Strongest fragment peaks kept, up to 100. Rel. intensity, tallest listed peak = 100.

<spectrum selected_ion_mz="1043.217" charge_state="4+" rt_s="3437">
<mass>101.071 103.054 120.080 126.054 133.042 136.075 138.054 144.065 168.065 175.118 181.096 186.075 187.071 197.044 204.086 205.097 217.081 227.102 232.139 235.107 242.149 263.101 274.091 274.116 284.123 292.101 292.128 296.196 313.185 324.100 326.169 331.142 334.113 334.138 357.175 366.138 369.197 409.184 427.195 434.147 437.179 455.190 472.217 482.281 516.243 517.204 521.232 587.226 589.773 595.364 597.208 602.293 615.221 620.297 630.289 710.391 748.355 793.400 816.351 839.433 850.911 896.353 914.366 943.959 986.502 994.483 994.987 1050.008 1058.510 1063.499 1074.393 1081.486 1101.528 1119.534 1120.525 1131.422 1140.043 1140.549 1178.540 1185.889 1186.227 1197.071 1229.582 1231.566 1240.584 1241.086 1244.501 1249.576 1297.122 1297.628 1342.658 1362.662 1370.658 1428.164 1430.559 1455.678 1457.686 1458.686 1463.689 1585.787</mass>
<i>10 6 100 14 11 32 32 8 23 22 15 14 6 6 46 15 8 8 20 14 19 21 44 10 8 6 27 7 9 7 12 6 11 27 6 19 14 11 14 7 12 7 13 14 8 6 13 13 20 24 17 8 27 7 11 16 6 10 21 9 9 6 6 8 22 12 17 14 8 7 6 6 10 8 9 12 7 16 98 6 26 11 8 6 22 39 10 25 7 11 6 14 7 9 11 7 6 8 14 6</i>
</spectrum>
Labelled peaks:
m/z 175.118: y1 +R
m/z 369.197: y2 +H[Carbamidomethyl]
m/z 482.281: y3 +L
m/z 595.364: y4 +I
m/z 710.391: y5 +D
m/z 839.433: y6 +E
m/z 986.502: y7 +F
m/z 1101.528: y8 +D
m/z 1229.582: y9 +Q
m/z 1342.658: y10 +L
m/z 1457.686: y11 +D
m/z 1585.787: y12 +K
m/z 793.400: y12 2+
m/z 850.911: y13 2+ +D
m/z 943.959: y15 2+ +SV
m/z 994.483: y16 2+ +T
m/z 1058.510: y17 2+ +Q
m/z 1140.043: y18 2+ +Y
m/z 1197.071: y19 2+ +N
m/z 1240.584: y20 2+ +S
m/z 1297.122: y21 2+ +L
m/z 1370.658: y22 2+ +F
m/z 1428.164: y23 2+ +D
m/z 1463.689: y24 2+ +A
m/z 1185.889: y30 3+
m/z 205.097: b2 +FG
m/z 292.128: b3 +S
m/z 455.190: b4 +Y
m/z 615.221: b5 +C[Carbamidomethyl]
m/z 914.366: b8 +PTT
m/z 1074.393: b9 +C[Carbamidomethyl]
m/z 1131.422: b10 +G
m/z 1244.501: b11 +I
m/z 1430.559: b13 +AD
m/z 1050.008: y17-NH3 2+
m/z 1231.566: y20-H2O 2+
m/z 274.116: b3-H2O
m/z 437.179: b4-H2O
m/z 597.208: b5-H2O
m/z 896.353: b8-H2O
m/z 427.195: a4
m/z 587.226: a5
m/z 187.071: int. AD
m/z 235.107: int. DF-CO
m/z 242.149: int. LQ
m/z 263.101: int. DF
m/z 324.100: int. YC[Carbamidomethyl]
m/z 331.142: int. C[Carbamidomethyl]GI
m/z 334.138: int. ADF
m/z 357.175: int. DLQ
m/z 517.204: int. PTTC[Carbamidomethyl]G
m/z 630.289: int. PTTC[Carbamidomethyl]GI
m/z 101.071: imm Q
m/z 120.080: imm F
m/z 133.042: imm C(cam)
m/z 136.075: imm Y
m/z 994.987: y16 2+ iso1
m/z 1140.549: y18 2+ iso1
m/z 1241.086: y20 2+ iso1
m/z 1297.628: y21 2+ iso1
m/z 1458.686: y11 iso1
Putative peptide: FGSYC[Carbamidomethyl]PTTC[Carbamidomethyl]GIADFLSNYQTSVDKDLQDFEDILH[Carbamidomethyl]R
Probability: 75%
Neutral mass: 4168.839 Da

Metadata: In terms of species, the sample is from Equus caballus. The study compares the protein composition and the site-specific N-glycosylation of four commercial pregnant mare serum gonadotropin (equine chorionic gonadotropin) products by proteomics. Each product is one run, analysed for protein identification and glycopeptides. Sample details: material: pregnant mare serum gonadotropin product; product: company A. Digestion was done with trypsin. Measurements were performed with Q Exactive as the instrument.